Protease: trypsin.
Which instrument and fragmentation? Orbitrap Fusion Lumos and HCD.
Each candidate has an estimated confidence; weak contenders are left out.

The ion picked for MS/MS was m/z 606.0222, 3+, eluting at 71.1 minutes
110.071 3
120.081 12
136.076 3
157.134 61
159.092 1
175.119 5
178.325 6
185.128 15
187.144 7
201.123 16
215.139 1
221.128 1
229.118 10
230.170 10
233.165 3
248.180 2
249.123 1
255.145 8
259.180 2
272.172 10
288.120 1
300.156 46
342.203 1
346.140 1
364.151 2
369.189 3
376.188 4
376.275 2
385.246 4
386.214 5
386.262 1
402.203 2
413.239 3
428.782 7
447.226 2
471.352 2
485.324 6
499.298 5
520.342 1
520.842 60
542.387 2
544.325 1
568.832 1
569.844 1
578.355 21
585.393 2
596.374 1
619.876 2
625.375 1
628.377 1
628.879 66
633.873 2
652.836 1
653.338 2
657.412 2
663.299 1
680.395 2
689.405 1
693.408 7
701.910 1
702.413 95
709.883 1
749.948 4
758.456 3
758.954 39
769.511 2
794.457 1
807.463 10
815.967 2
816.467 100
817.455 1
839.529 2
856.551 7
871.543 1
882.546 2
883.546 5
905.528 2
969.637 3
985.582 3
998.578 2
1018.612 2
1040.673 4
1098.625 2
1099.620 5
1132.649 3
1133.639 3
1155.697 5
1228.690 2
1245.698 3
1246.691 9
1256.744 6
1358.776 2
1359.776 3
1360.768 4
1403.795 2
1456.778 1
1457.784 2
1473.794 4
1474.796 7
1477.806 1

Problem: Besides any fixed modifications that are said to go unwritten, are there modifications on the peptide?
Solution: Yes, this peptide carries a TMT 6/10/11-plex tag on K10.

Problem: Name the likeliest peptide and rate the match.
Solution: {"AIDLFTDAIK[TMT6plex]LNPR": "secure"}

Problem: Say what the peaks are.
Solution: 120.08 [immonium F], 157.13 [a(2)], 175.12 [y(1)], 185.13 [b(2)], 201.12 [int ID-CO], 221.13 [int FT-CO], 229.12 [int ID], 230.17 [tag ion], 249.12 [int FT], 255.15 [y(2)-NH3], 272.17 [y(2)], 288.12 [int TDA], 300.16 [b(3)], 342.20 [int IDL], 346.14 [int FTD-H2O], 364.15 [int FTD], 369.19 [y(3)-NH3], 376.19 [int DLF], 385.25 [a(4)], 386.21 [y(3)], 413.24 [b(4)], 428.78 [y(5)^2], 471.35 [int IK[TMT6plex]], 485.32 [y(6)^2], 499.30 [y(4)], 520.84 [y(7)^2], 542.39 [int AIK[TMT6plex]], 569.84 [y(8)-NH3^2], 578.36 [y(8)^2], 585.39 [int K[TMT6plex]LN], 619.88 [y(9)-H2O^2], 628.88 [y(9)^2], 657.41 [int DAIK[TMT6plex]], 693.41 [y(10)-H2O^2], 702.41 [y(10)^2], 749.95 [y(11)-H2O^2], 758.95 [y(11)^2], 807.46 [y(12)-H2O^2], 816.47 [y(12)^2], 839.53 [y(5)-NH3], 856.55 [y(5)], 969.64 [y(6)], 1040.67 [y(7)], 1155.70 [y(8)], 1256.74 [y(9)]

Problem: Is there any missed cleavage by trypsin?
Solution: 1 skipped, after K10.